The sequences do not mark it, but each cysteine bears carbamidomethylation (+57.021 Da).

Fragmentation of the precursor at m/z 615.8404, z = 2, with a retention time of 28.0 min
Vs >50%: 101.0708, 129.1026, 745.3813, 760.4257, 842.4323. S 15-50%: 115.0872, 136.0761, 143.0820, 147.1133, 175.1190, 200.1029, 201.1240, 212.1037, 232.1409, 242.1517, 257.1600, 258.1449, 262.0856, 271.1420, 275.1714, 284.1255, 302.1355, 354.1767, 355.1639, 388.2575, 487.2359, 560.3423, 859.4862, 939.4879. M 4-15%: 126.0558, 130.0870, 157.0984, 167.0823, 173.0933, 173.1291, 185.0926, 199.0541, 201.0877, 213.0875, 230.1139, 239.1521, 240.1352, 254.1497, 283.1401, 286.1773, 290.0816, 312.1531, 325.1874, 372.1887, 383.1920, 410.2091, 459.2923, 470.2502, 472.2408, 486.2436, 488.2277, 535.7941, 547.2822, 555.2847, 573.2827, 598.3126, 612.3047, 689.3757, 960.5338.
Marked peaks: y1 +K (147.1133), y2 +Q (275.1714), y3 +I (388.2575), y4 +A (459.2923), y5 +T (560.3423), y6 +E (689.3757), y7 +A (760.4257), y8 +V (859.4862), y9 +T (960.5338), b2 +AA (143.0820), b3 +Q (271.1420), b4 +T (372.1887), y1-H2O (129.1026), y1-NH3 (130.0870), y2-H2O (257.1600), y2-NH3 (258.1449), y10-H2O++ (535.7941), b4-H2O (354.1767), b4-NH3 (355.1639), b10-NH3 (939.4879), a2 (115.0872), internal AET-H2O (284.1255), internal TAI (286.1773), internal AET (302.1355), imm(Q) (101.0708)
Possible peptides:
#1 AAQTVAETAIQK (confidence 0.99)
Formula: C52H91N15O19; Calculated mass: 1229.6616 Da; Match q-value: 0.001; Residues whose order the peaks leave open: none

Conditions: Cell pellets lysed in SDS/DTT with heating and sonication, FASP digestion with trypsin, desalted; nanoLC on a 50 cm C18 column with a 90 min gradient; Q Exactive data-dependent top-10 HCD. Experimental condition: material: cell pellet. Proteins were cut into peptides with trypsin. The spectra were recorded on Q Exactive.